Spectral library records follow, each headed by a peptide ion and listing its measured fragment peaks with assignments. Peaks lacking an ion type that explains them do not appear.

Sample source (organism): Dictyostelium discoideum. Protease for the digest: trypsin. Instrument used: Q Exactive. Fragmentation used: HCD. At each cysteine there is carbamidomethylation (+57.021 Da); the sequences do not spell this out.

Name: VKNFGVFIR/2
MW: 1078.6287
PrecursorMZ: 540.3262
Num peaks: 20
84.0817 24 imm(K-NH3)
86.0974 7 imm(L/I)
120.0814 5 imm(F)
129.1028 100 int GV-CO
157.0976 1 int GV
175.1194 12 y1
211.1454 2 b2-NH3
228.1708 8 b2
262.1199 4 int NF
304.1644 1 int FGV
319.1410 2 int NFG
342.2148 5 b3
435.2740 6 y3
482.2759 4 y8-NH3++
490.7908 10 y8++
591.3651 16 y5
738.4319 20 y6
835.4415 2 y7-NH3
852.4738 52 y7
980.5782 3 y8
Est. probability: 0.99

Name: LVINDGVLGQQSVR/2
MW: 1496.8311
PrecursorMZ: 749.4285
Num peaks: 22
175.1197 31 y1
185.1652 80 a2
213.1604 76 b2
228.1353 6 int IN
230.0773 9 int ND
272.1245 4 int DGV
274.1860 5 y2
287.0998 16 int NDG
326.2447 6 b3
343.1615 16 int IND
361.2215 7 y3
386.1683 17 int NDGV
489.2799 6 y4
595.3113 7 b6-NH3
617.3376 9 y5
674.3593 70 y6
787.4464 100 y7
886.5103 16 y8
943.5351 56 y9
1058.5610 38 y10
1172.6068 68 y11
1285.6990 27 y12
Est. probability: 0.99